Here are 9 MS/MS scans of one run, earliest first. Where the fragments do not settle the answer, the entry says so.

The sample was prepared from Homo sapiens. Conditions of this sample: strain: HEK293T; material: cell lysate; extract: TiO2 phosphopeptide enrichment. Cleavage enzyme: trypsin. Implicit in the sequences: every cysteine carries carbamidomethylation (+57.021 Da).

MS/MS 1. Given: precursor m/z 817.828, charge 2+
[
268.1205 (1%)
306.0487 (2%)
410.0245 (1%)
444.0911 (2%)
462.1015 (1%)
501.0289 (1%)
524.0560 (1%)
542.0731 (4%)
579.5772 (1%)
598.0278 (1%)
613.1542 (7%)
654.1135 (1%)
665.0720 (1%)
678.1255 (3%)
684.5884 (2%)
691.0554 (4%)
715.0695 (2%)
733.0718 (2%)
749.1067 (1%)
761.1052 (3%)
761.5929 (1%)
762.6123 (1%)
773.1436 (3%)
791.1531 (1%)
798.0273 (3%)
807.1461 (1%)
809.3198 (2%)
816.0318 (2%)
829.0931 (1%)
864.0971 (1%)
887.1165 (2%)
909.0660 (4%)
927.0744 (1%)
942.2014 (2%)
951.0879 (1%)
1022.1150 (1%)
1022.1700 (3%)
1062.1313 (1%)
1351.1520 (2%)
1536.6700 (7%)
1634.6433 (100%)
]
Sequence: no peptide assigned
Measured neutral mass: 1633.641 Da

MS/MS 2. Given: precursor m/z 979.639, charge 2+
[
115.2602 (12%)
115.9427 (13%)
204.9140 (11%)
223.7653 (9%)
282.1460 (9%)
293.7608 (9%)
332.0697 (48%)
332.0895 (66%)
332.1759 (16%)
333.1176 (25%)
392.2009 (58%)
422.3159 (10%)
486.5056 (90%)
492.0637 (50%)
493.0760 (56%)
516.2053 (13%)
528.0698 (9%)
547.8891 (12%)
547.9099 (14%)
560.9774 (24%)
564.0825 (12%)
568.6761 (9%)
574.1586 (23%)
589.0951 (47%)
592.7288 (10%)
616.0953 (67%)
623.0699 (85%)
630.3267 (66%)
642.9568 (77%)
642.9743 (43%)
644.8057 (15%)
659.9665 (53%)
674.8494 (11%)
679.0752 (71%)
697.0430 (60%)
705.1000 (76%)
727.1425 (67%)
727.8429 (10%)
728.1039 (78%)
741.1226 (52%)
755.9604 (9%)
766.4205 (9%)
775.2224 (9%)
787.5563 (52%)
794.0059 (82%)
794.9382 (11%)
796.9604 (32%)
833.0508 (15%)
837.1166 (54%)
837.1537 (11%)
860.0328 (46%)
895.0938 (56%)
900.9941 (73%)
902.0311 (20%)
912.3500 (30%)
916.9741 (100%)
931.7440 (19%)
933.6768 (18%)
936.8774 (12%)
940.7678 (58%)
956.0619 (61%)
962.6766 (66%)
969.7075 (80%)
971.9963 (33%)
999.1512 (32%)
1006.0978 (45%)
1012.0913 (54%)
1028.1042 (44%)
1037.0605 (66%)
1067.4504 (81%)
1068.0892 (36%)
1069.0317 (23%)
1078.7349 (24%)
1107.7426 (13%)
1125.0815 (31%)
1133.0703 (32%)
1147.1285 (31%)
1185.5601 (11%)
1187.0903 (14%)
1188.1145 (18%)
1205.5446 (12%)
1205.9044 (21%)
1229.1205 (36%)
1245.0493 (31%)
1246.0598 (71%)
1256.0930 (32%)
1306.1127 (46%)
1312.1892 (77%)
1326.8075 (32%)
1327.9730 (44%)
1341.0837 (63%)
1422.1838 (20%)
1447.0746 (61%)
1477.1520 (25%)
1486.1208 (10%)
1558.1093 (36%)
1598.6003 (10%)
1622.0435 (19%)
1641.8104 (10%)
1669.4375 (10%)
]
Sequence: unassigned
Measured neutral mass: 1957.263 Da

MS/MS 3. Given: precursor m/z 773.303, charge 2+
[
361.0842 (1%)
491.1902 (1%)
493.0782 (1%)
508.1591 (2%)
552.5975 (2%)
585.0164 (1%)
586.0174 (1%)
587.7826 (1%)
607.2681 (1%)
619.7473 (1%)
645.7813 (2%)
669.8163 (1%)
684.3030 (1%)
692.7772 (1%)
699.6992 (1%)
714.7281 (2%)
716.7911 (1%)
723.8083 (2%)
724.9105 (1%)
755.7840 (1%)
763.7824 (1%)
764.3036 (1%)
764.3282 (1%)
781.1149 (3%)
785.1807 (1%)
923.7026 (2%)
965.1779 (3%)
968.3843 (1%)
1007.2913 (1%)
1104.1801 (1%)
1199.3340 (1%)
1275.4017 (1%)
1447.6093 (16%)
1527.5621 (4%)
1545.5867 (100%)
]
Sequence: not identified
Measured neutral mass: 1544.591 Da

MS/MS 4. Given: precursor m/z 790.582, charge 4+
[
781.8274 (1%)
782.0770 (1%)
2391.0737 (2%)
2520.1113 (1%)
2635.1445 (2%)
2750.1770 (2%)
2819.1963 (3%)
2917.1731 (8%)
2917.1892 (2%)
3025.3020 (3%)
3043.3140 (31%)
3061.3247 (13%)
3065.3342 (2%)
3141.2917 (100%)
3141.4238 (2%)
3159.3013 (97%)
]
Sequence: no peptide assigned
Measured neutral mass: 3158.299 Da

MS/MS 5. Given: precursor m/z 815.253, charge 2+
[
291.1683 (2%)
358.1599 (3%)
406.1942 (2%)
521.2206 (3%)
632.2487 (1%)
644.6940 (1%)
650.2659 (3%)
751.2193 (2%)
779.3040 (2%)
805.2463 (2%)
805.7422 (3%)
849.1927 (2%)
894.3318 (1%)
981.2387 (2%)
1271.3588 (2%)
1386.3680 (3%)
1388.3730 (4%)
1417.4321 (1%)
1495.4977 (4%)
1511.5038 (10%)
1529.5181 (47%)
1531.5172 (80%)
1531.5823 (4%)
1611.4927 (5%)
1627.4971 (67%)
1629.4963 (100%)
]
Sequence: FGVGCEHT[+79.9663]CS[+79.9663]CR - possible
Measured neutral mass: 1628.491 Da
Matched peaks: 521.2206 = b5, 650.2659 = b6, 632.2487 = b6-H2O, 1629.4963 = precursor

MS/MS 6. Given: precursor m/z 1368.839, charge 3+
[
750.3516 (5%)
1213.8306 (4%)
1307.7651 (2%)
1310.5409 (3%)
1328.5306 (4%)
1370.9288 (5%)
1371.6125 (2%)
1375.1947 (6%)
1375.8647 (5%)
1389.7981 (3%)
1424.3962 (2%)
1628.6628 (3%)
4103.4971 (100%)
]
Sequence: no reliable match
Measured neutral mass: 4103.495 Da

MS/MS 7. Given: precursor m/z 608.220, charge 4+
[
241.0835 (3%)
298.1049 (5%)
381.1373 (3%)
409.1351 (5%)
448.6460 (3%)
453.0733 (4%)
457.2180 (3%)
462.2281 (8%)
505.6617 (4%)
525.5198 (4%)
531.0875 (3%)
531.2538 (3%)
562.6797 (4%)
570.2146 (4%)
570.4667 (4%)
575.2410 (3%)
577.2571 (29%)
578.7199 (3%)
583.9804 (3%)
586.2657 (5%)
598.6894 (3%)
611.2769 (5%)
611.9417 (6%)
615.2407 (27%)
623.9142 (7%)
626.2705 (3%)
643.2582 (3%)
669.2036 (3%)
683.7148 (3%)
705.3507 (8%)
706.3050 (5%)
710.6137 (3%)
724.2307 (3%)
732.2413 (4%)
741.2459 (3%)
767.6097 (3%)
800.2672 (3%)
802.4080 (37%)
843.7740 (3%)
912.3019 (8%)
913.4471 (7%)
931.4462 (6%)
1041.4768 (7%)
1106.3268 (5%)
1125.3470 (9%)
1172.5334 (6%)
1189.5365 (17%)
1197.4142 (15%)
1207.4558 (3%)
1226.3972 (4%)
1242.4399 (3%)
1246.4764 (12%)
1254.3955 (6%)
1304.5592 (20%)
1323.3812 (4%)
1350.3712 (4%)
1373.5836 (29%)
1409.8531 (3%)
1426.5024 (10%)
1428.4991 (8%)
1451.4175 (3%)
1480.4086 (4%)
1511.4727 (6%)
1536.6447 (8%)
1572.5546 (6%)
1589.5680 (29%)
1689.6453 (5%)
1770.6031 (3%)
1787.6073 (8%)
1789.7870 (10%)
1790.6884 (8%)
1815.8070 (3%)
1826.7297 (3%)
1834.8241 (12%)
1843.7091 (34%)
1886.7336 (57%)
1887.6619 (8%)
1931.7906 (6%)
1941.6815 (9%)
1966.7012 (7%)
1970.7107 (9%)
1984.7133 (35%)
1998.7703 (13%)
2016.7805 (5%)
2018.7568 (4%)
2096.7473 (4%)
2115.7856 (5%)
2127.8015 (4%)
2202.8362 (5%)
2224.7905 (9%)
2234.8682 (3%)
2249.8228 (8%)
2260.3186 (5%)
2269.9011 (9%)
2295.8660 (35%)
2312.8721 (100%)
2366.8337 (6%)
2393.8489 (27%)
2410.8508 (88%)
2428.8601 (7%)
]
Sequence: FS[+79.9663]PY[+79.9663]CVCDYM[+15.9949]EPERGSEK - unlikely; or FSPY[+79.9663]CVCDY[+79.9663]M[+15.9949]EPERGSEK - unlikely; or FS[+79.9663]PYCVCDY[+79.9663]M[+15.9949]EPERGSEK - unlikely
Positional isomers that this scan does not fully resolve.
Measured neutral mass: 2428.851 Da
Matched peaks (top candidate): 705.3507 = y6, 802.4080 = y7, 931.4462 = y8, 2018.7568 = y15, 2115.7856 = y16, 913.4471 = y8-H2O, 457.2180 = y8-H2O(2+), 1254.3955 = b9-H3PO4

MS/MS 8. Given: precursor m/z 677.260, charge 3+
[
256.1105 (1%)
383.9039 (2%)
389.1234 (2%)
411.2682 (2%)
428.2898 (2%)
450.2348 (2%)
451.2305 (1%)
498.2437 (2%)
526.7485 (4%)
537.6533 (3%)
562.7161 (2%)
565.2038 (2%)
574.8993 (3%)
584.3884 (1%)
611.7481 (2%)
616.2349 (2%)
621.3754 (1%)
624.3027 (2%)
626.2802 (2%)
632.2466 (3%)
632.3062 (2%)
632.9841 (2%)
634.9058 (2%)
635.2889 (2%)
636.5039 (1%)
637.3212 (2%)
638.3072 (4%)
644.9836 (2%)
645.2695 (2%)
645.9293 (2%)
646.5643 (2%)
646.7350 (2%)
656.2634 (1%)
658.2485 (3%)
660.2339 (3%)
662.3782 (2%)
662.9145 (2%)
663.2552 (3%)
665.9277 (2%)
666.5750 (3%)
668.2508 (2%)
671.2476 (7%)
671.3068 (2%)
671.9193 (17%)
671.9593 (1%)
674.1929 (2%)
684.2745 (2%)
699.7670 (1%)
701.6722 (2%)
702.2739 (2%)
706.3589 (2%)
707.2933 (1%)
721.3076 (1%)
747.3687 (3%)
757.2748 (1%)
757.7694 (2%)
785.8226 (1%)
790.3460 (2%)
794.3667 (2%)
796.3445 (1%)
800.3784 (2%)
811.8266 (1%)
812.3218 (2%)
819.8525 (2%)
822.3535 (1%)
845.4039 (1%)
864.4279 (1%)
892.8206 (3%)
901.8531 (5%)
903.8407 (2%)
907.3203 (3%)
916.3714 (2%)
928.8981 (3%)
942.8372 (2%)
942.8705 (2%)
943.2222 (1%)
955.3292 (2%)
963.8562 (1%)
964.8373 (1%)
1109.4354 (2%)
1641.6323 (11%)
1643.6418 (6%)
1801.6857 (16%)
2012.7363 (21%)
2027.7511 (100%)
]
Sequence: unidentified
Measured neutral mass: 2028.758 Da

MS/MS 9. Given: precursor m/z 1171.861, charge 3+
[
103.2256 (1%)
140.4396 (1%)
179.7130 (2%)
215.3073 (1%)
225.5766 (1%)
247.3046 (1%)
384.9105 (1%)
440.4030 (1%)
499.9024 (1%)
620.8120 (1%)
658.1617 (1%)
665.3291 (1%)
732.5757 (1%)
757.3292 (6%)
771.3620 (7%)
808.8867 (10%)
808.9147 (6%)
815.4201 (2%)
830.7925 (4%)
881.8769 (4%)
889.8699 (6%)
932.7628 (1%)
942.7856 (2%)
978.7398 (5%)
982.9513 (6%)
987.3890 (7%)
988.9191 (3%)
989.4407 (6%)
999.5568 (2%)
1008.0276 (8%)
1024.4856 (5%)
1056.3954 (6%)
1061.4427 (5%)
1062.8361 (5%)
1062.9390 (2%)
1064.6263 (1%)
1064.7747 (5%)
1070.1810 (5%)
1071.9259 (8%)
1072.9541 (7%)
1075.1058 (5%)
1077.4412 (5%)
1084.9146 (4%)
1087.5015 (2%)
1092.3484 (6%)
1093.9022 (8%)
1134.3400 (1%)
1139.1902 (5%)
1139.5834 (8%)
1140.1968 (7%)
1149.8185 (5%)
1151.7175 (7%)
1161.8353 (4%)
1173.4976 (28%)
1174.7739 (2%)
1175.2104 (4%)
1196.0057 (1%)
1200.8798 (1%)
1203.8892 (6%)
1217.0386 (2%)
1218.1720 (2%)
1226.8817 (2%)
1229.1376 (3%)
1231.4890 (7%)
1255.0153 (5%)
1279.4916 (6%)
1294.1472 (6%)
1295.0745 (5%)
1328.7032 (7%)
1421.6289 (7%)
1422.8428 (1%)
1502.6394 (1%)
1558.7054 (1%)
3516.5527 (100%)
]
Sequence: not identified
Measured neutral mass: 3512.561 Da